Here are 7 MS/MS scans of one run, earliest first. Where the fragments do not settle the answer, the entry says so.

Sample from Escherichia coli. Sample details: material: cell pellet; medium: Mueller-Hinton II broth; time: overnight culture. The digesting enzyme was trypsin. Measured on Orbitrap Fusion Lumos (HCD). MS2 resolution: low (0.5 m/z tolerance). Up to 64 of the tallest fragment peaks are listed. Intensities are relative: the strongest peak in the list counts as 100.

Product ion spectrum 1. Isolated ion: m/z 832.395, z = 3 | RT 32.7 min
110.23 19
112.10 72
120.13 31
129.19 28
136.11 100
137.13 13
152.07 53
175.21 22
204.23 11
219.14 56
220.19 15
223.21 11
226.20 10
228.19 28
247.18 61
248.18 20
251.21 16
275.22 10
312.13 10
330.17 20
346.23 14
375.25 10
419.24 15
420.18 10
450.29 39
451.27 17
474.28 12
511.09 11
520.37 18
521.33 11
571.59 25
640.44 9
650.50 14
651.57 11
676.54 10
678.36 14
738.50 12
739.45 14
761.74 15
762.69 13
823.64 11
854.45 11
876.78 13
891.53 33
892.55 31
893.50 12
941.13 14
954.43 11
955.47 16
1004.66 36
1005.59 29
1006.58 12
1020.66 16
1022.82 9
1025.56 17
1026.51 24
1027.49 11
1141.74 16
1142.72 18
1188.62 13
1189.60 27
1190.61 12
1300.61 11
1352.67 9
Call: no confident match

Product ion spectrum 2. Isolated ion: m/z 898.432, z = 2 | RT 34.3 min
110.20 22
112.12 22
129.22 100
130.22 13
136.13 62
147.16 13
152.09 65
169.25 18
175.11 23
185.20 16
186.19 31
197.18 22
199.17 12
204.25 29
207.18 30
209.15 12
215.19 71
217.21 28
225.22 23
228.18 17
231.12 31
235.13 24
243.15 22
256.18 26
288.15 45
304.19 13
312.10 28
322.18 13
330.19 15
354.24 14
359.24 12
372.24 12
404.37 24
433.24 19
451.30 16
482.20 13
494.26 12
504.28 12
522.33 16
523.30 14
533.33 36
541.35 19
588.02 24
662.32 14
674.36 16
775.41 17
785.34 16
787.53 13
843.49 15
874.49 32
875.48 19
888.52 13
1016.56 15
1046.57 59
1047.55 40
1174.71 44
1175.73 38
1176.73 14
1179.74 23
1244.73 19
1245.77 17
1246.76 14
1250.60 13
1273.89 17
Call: not identified

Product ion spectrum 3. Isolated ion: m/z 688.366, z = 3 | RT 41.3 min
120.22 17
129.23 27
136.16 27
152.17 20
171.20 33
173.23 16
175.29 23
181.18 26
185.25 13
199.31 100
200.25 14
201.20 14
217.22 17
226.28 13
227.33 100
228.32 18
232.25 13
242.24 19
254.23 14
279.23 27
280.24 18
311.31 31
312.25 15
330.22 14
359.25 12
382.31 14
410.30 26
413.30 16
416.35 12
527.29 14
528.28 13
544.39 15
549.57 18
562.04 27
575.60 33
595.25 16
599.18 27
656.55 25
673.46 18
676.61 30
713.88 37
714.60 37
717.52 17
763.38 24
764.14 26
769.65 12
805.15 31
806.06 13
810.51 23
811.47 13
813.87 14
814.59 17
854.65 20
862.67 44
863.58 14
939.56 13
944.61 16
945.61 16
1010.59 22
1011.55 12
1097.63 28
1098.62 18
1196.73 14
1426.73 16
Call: no reliable match

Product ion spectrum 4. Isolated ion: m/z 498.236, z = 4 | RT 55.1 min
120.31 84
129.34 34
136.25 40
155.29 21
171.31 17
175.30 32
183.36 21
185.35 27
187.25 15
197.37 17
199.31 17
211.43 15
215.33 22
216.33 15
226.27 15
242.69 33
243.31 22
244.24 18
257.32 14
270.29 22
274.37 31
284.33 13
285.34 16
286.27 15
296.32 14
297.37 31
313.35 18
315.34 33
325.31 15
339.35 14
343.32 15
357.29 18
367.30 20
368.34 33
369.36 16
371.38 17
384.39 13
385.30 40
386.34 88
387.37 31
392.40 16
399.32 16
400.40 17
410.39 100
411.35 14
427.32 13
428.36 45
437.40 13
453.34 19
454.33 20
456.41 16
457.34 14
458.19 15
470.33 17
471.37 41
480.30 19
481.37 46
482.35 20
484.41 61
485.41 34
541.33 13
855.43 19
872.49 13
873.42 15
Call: unassigned

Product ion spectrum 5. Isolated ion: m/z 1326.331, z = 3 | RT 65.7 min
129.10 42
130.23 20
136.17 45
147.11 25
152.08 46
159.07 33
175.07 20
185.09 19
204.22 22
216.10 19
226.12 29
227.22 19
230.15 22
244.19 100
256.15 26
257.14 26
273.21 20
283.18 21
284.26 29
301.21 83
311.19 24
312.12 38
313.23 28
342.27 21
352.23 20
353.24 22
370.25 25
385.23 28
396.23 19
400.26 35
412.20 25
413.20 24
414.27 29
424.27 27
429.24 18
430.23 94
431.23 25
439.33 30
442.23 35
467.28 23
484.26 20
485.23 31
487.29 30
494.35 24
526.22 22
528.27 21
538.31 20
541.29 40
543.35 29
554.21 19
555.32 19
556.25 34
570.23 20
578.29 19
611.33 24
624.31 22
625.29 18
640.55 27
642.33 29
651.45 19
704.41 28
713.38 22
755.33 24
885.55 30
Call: no reliable match

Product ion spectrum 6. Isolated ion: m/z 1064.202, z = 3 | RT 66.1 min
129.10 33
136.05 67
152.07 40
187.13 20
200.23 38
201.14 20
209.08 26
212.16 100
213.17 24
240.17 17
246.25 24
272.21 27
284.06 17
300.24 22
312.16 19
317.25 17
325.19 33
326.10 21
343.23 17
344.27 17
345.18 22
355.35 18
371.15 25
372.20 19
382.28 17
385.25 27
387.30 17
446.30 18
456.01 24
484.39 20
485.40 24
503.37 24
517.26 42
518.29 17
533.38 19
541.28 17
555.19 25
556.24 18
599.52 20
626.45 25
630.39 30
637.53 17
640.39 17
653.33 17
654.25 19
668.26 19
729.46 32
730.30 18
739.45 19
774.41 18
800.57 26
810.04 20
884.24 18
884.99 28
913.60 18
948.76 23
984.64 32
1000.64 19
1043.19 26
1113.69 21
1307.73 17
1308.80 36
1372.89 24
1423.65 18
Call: no confident match

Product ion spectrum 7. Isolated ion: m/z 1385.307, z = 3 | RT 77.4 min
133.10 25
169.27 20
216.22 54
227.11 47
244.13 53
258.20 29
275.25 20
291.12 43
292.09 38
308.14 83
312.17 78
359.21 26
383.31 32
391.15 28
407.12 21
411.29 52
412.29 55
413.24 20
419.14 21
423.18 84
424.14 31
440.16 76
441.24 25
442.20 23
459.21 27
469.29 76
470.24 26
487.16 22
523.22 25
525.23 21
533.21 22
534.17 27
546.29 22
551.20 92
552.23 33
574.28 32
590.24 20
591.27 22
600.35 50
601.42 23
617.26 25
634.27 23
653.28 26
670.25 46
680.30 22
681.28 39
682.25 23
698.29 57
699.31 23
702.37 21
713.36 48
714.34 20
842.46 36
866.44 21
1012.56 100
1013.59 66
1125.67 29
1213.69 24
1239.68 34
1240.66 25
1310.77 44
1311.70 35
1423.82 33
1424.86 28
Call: C[Carbamidomethyl]M[Oxidation]DQFPVDVYQGGAGTSVNMNTNEVLANIGLELMGHQK (90%)
Mods: carbamidomethylation on C1 and oxidation on M2 | Bond coverage: 15 of 37 | From protein: Aspartate ammonia-lyase (aspA, Q8XDS0)
Ion assignments:
m/z 275.25: y2
m/z 412.29: y3
m/z 469.29: y4
m/z 600.35: y5
m/z 713.36: y6
m/z 842.46: y7
m/z 1012.56: y9
m/z 1125.67: y10
m/z 1239.68: y11
m/z 1310.77: y12
m/z 1423.82: y13
m/z 308.14: b2
m/z 423.18: b3
m/z 551.20: b4
m/z 698.29: b5
m/z 258.20: y2-NH3
m/z 533.21: b4-H2O
m/z 534.17: b4-NH3
m/z 680.30: b5-H2O
m/z 681.28: b5-NH3
m/z 133.10: a1
m/z 523.22: a4
m/z 866.44: a7
m/z 413.24: y3 13C
m/z 424.14: b3 13C
m/z 470.24: y4 13C
m/z 552.23: b4 13C
m/z 601.42: y5 13C
m/z 699.31: b5 13C
m/z 714.34: y6 13C
m/z 1013.59: y9 13C
m/z 1240.66: y11 13C
m/z 1311.70: y12 13C
m/z 1424.86: y13 13C